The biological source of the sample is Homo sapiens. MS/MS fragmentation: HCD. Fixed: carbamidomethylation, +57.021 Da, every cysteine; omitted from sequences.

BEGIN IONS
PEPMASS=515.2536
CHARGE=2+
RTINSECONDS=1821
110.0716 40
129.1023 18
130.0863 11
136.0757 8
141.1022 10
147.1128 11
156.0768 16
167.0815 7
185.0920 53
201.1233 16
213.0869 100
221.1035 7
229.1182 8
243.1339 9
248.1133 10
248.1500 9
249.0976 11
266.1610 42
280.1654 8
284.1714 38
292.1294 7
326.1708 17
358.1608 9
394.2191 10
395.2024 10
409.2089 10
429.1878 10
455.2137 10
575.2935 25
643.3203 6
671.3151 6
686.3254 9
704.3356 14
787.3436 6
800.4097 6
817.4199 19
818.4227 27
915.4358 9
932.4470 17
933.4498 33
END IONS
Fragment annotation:
ion	m/z
imm. H	110.0716
y1-H2O	129.1023
y1-NH3	130.0863
imm. Y	136.0757
y1	147.1128
a2	185.0920
DL-CO internal	201.1233
b2	213.0869
DL internal	229.1182
LE internal	243.1339
y2-H2O	266.1610
y2	284.1714
YQ internal	292.1294
b3	326.1708
DLE internal	358.1608
y3-H2O	394.2191
y3-NH3	395.2024
y6(2+)	409.2089
YQH internal	429.1878
b4	455.2137
y4	575.2935
y5-H2O	686.3254
y5	704.3356
y6	817.4199
y7	932.4470
First choice: PDLEYQHK (almost certain, 99%)
Protein: HEPACAM family member 2 (HEPACAM2, A8MVW5); Organism: Homo sapiens; Measured neutral mass: 1028.493 Da